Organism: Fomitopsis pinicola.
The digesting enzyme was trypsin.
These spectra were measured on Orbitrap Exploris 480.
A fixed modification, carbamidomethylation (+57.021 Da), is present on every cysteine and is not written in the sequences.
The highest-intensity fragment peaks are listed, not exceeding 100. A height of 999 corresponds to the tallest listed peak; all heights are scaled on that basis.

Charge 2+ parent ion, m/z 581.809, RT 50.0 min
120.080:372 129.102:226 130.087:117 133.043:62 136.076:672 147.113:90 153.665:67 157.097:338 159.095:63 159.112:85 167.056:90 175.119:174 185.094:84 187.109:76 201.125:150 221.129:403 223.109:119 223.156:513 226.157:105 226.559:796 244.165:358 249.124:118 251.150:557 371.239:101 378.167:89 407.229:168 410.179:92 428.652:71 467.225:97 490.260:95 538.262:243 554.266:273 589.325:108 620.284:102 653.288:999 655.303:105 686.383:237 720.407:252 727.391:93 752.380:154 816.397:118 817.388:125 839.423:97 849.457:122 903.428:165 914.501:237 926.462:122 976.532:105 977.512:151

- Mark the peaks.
  120.080 is imm(F) | 175.119 is y_1 | 221.129 is a_2 | 249.124 is b_2 | 371.239 is y_3 | 378.167 is b_3 | 686.383 is y_6 | 914.501 is y_8

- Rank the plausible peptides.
  TFEVSEVPVR - almost certain
Likely interfering peptide: HITDADVSSYVM[Oxidation]YPK, charge 3, m/z 581.28; its peaks: 147.113 is y_1 | 244.165 is y_2 | 251.150 is b_2 | 407.229 is y_3 | 467.225 is b_4 | 538.262 is b_5 | 554.266 is y_4 | 653.288 is b_6 | 816.397 is y_6 | 903.428 is y_7